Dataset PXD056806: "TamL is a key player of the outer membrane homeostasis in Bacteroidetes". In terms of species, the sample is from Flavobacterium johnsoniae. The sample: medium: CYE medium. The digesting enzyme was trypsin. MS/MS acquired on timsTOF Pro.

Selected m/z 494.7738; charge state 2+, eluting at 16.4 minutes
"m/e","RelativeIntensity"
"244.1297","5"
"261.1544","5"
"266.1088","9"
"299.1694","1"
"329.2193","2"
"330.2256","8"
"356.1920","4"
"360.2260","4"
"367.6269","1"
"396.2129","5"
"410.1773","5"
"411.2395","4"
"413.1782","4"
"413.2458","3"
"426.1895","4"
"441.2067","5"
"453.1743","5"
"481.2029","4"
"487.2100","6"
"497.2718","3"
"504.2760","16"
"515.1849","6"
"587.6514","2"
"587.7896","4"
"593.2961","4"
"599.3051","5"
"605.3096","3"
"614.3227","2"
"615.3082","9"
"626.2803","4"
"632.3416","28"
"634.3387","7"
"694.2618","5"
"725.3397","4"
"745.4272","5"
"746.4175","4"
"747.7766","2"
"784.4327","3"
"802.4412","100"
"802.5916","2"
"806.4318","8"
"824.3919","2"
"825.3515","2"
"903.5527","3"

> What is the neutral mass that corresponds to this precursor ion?
Take the m/z, subtract 1.00728, multiply what remains by 2, and you get 987.533 Da.

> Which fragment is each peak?
- y2 +NK, 261.1544
- y3 +V, 360.2260
- y5 +GS, 504.2760
- y6 +Q, 632.3416
- y7 +L, 745.4272
- y8 +G, 802.4412
- b3 +SVG, 244.1297
- y6-H2O, 614.3227
- y6-NH3, 615.3082
- y8-H2O, 784.4327
- internal-GLQ, 299.1694
- internal-GLQG, 356.1920

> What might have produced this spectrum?
SVGLQGSVNK
Probability correct: 0.99

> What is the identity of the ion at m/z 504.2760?
For m/z 504.2760, the assignment is y5: the last 5 residues (GSVNK), charge 1+.

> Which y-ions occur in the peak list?
y2, y3, y5, y6, y7 and y8.

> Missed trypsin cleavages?
No.

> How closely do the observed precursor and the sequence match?
Calculated m/z: 494.7747; error: -1.9 ppm.